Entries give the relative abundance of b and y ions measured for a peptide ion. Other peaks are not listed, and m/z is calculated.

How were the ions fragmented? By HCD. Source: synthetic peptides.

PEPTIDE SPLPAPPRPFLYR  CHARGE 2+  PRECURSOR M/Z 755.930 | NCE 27
175.119 100 y1
185.092 16 b2
298.176 37 b3
466.266 17 b5
523.301 45 y8(2+)
607.346 82 y10(2+)
663.888 40 y11(2+)
816.473 9 b8
1045.594 11 y8
1213.684 14 y10
1336.741 62 b12

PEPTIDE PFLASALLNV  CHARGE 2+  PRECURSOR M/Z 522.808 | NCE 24
118.086 12 y1
232.129 60 y2
245.128 8 b2
345.213 9 y3
358.213 11 b3
429.250 15 b4
458.297 3 y4
516.282 7 b5
587.319 38 b6
700.403 100 b7
813.487 31 b8
927.530 11 b9

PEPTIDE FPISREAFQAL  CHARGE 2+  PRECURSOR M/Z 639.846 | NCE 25
132.102 14 y1
203.139 36 y2
245.128 23 b2
331.198 12 y3
358.213 8 b3
401.216 4 b7(2+)
445.245 2 b4
461.243 3 y8(2+)
474.751 6 b8(2+)
478.266 9 y4
538.780 100 b9(2+)
549.303 1 y5
566.311 53 y10(2+)
574.298 85 b10(2+)
601.346 6 b5
678.346 1 y6
730.388 7 b6
801.425 31 b7
834.447 4 y7
921.479 33 y8
948.494 44 b8
1034.563 38 y9
1076.552 44 b9
1131.616 10 y10
1147.589 11 b10

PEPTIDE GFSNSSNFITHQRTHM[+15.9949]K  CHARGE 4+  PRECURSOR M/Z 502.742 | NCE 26
147.113 12 y1
205.097 44 b2
292.129 12 b3
294.148 5 y2
438.896 5 y10(3+)
476.910 3 y11(3+)
477.240 19 y7(2+)
505.921 10 y12(3+)
527.764 60 y8(2+)
534.932 15 y13(3+)
572.946 23 y14(3+)
584.306 48 y9(2+)
601.957 83 y15(3+)
657.840 29 y10(2+)
714.862 38 y11(2+)
758.378 39 y12(2+)
801.894 100 y13(2+)

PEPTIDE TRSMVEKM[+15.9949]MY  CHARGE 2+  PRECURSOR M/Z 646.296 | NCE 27
182.081 7 y1
258.156 3 b2
313.122 17 y2
416.721 2 b7(2+)
460.157 17 y3
476.229 5 b4
490.239 16 b8(2+)
555.759 67 b9(2+)
575.297 26 b5
588.252 10 y4
704.340 39 b6
717.295 6 y5
832.435 100 b7
979.470 16 b8
1034.436 4 y8

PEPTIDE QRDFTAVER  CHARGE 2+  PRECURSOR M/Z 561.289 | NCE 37
175.119 100 y1
285.167 13 b2
304.162 11 y2
324.659 2 b5(2+)
360.177 2 b6(2+)
400.194 16 b3
403.230 15 y3
474.267 28 y4
497.259 8 y8(2+)
547.262 5 b4
575.315 36 y5
648.310 8 b5
719.347 41 b6
722.383 38 y6
818.416 22 b7
837.410 50 y7
947.458 20 b8

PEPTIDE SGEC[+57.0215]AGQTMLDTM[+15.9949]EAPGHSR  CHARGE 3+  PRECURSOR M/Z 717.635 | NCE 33
145.061 15 b2
175.119 4 y1
200.109 2 y3(2+)
262.151 10 y2
274.103 19 b3
277.146 15 y5(2+)
312.664 2 y6(2+)
399.210 4 y3
434.134 8 b4
450.703 3 y8(2+)
456.231 8 y4
501.227 5 y9(2+)
505.171 7 b5
553.284 100 y5
558.741 3 y10(2+)
562.193 1 b6
615.283 4 y11(2+)
624.321 33 y6
680.803 4 y12(2+)
690.251 1 b7
731.327 9 y13(2+)
753.364 28 y7
791.299 4 b8
795.356 2 y14(2+)
823.867 7 y15(2+)
859.385 8 y16(2+)
900.399 8 y8
922.339 1 b9
939.401 4 y17(2+)
1001.447 10 y9
1116.474 18 y10
1229.558 10 y11
1360.598 4 y12

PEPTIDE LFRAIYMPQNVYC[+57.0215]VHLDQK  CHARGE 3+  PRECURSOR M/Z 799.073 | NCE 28
147.113 8 y1
261.160 2 b2
275.171 17 y2
320.674 3 y5(2+)
390.198 9 y3
417.261 2 b3
448.247 3 b7(2+)
450.224 2 y7(2+)
496.773 5 b8(2+)
503.282 10 y4
531.755 14 y8(2+)
560.802 6 b9(2+)
581.290 6 y9(2+)
601.382 9 b5
617.824 21 b10(2+)
638.311 4 y10(2+)
640.341 20 y5
667.358 21 b11(2+)
739.410 8 y6
750.867 28 y12(2+)
764.445 26 b6
816.387 2 y13(2+)
895.486 100 b7
899.440 20 y7
946.969 7 b15(2+)
1003.511 2 b16(2+)
1061.024 23 b17(2+)
1062.504 54 y8
1120.597 11 b9
1125.053 2 b18(2+)
1161.572 10 y9
1234.640 11 b10
1275.615 13 y10
1333.708 9 b11
1500.726 4 y12

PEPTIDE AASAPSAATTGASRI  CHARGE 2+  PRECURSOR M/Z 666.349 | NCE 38
143.081 27 b2
230.114 40 b3
288.203 2 y2
301.151 4 b4
353.198 1 y7(2+)
375.235 4 y3
398.203 3 b5
446.272 3 y4
485.235 1 b6
503.294 16 y5
516.278 15 y11(2+)
551.796 1 y12(2+)
556.273 1 b7
604.341 19 y6
705.389 31 y7
776.426 29 y8
847.463 23 y9
934.495 34 y10
1031.548 100 y11
1102.585 4 y12
1189.617 5 y13
1260.654 1 y14

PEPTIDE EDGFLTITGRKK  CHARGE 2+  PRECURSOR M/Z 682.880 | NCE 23
147.113 20 y1
245.077 2 b2
275.208 4 y2
302.098 7 b3
449.167 13 b4
458.801 5 y8(2+)
488.330 11 y4
532.335 5 y9(2+)
560.846 100 y10(2+)
562.251 8 b5
589.378 26 y5
609.828 15 b11(2+)
618.359 17 y11(2+)
663.298 5 b6
702.462 20 y6
776.383 3 b7
803.510 39 y7
916.594 15 y8
1090.553 3 b10
1120.684 2 y10
1218.648 9 b11

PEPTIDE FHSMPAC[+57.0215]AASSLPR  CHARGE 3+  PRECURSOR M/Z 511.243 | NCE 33
175.119 10 y1
252.107 1 b4(2+)
272.172 20 y2
280.164 3 y5(2+)
285.135 19 b2
300.634 11 b5(2+)
315.682 1 y6(2+)
336.152 8 b6(2+)
372.167 13 b3
385.256 12 y3
416.167 9 b7(2+)
431.216 2 y8(2+)
451.686 5 b8(2+)
472.288 38 y4
487.205 3 b9(2+)
503.207 29 b4
515.261 2 y10(2+)
559.320 100 y5
600.260 2 b5
630.357 66 y6
671.297 26 b6
701.394 43 y7
831.328 11 b7
861.425 10 y8
902.365 9 b8
932.462 2 y9
973.402 1 b9

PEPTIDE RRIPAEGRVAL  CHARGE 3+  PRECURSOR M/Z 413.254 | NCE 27
132.102 67 y1
157.108 37 b2(2+)
203.139 36 y2
213.650 28 b3(2+)
297.695 13 b5(2+)
362.217 45 b6(2+)
406.735 67 y8(2+)
515.330 96 y5
644.373 100 y6
715.410 49 y7
812.462 67 y8
925.547 9 y9

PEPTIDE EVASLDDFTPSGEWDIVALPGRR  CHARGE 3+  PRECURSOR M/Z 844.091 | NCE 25
175.119 2 y1
229.118 21 b2
243.151 3 y4(2+)
299.693 1 y5(2+)
300.155 11 b3
335.211 2 y6(2+)
384.746 2 y7(2+)
387.187 16 b4
441.288 2 y8(2+)
485.294 2 y4
498.801 1 y9(2+)
500.271 5 b5
591.841 2 y10(2+)
598.378 1 y5
615.298 3 b6
669.415 1 y6
684.873 2 y12(2+)
728.389 2 y13(2+)
730.325 3 b7
776.915 100 y14(2+)
827.439 57 y15(2+)
881.568 4 y8
900.973 39 y16(2+)
958.487 40 y17(2+)
978.441 2 b9
1016.000 95 y18(2+)
1072.542 32 y19(2+)
1116.058 30 y20(2+)
1151.577 38 y21(2+)

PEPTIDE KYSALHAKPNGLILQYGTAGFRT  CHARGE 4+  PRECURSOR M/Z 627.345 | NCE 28
120.066 7 y1
276.167 2 y2
292.166 2 b2
326.674 4 y6(2+)
423.235 7 y3
427.575 7 b12(3+)
436.717 5 y8(2+)
450.259 7 b8(2+)
465.270 17 b13(3+)
480.257 50 y4
500.746 3 y9(2+)
502.965 10 b14(3+)
545.651 21 b15(3+)
551.294 38 y5
555.806 2 b10(2+)
557.288 2 y10(2+)
563.319 7 b5
584.317 3 b11(2+)
600.005 6 b16(3+)
640.859 47 b12(2+)
652.341 27 y6
652.695 4 b18(3+)
697.401 100 b13(2+)
700.378 7 b6
709.363 73 y7
744.404 2 b21(3+)
753.943 51 b14(2+)
771.415 6 b7
817.972 66 b15(2+)
872.426 49 y8
899.504 11 b16(2+)
899.510 11 b8
928.015 7 b17(2+)
978.539 2 b18(2+)
1000.485 12 y9
1113.569 3 y10